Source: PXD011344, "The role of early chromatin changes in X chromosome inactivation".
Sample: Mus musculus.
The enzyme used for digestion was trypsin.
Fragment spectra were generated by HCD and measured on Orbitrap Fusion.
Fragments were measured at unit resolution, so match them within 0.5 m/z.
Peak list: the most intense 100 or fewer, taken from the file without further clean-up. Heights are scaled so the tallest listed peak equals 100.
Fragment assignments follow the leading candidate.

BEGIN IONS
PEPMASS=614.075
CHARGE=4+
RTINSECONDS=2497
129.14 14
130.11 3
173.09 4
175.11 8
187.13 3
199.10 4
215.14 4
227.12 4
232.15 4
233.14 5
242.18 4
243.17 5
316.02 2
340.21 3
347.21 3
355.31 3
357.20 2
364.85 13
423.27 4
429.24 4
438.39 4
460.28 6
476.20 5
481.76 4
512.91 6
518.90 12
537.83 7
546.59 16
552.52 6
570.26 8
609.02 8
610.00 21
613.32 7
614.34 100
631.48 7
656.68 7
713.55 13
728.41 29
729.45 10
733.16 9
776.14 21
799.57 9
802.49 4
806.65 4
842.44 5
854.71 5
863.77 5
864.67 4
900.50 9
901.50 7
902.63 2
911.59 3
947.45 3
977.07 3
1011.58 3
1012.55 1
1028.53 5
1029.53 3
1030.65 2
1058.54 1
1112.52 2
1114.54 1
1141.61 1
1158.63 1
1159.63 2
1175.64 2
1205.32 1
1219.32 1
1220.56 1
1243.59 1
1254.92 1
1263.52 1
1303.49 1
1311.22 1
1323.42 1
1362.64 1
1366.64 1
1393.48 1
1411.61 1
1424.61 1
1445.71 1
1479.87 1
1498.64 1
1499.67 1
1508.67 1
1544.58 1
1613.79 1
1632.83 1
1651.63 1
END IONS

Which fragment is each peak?
175.11 [y1] | 316.02 [y5²⁺] | 728.41 [y6] | 364.85 [y6²⁺] | 799.57 [y7] | 900.50 [y8] | 1028.53 [y9] | 1141.61 [y10] | 733.16 [y19³⁺] | 357.20 [b3] | 537.83 [b9²⁺] | 1175.64 [b10] | 438.39 [b11³⁺] | 713.55 [b12²⁺] | 476.20 [b12³⁺] | 518.90 [b13³⁺] | 552.52 [b14³⁺] | 863.77 [b15²⁺] | 1011.58 [y9-NH3] | 340.21 [b3-NH3] | 1158.63 [b10-NH3] | 854.71 [b15-H2O²⁺] | 546.59 [b14-H2O³⁺ or b14-NH3³⁺] | 729.45 [y6 iso1] | 1012.55 [y9-NH3 iso1] | 1029.53 [y9 iso1]

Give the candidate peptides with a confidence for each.
KEVERFDVATHLQTAPELVDR
Confidence in the match: near certain

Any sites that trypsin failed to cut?
2, namely after K1 and R5.